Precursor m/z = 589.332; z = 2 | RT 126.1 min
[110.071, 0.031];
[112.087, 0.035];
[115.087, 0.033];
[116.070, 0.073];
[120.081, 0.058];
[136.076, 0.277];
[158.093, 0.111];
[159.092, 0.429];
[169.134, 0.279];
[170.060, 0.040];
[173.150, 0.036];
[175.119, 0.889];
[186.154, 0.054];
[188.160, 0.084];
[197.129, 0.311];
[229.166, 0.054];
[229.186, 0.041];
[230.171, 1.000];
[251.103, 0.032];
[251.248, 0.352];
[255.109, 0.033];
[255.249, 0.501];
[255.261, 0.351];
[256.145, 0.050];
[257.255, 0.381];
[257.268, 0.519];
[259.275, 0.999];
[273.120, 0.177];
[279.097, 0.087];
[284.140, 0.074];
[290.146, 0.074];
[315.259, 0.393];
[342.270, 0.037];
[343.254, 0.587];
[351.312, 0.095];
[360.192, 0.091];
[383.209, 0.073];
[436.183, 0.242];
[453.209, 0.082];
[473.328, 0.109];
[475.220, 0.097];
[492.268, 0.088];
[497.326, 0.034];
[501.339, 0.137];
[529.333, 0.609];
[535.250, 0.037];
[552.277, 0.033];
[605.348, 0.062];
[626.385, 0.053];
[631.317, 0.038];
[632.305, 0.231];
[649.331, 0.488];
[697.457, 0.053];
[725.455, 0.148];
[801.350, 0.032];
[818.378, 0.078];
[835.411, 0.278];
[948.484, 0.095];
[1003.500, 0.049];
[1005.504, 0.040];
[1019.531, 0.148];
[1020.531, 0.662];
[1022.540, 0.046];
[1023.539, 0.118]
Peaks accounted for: 175.119 y1 | 290.146 y2 | 453.209 y3 | 552.277 y4 | 649.331 y5 | 835.411 y6 | 343.254 b1 | 529.333 b2 | 626.385 b3 | 725.455 b4 | 158.093 y1-NH3 | 273.120 y2-NH3 | 436.183 y3-NH3 | 535.250 y4-NH3 | 631.317 y5-H2O | 632.305 y5-NH3 | 818.378 y6-NH3 | 315.259 a1 | 501.339 a2 | 697.457 a4 | 169.134 internal PV-CO | 197.129 internal PV | 251.103 internal YD-CO | 256.145 internal WP-CO | 279.097 internal YD | 284.140 internal WP | 360.192 internal PVY | 383.209 internal WPV | 475.220 internal PVYD | 112.087 immonium R-NH3 | 136.076 immonium Y | 159.092 immonium W | 230.171 intact tag
Leading candidate: (tmt)-LWPVYDR (near certain, 99%)
Modifications: a TMT 6/10/11-plex tag on the N-terminus
Chemical formula: C54[13C]4H85N12[15N]O13
Intensity explained: 59%
Cleavages seen: 6 of 6
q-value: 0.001
Precursor neutral mass: 1176.649 Da
Order not fixed by the main ion series: none

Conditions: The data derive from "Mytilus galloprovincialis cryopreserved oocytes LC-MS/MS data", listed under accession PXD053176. This sample is of Mytilus galloprovincialis origin. Sample details: material: oocytes; multiplexed conditions: seawater control, DMSO 1.5 M, ethylene glycol 1.5 M, each cryoprotectant with flash freezing or monitored slow freezing; fraction: 6. Peptides were generated by digestion with trypsin. Tandem mass spectra were obtained on LTQ Orbitrap Elite.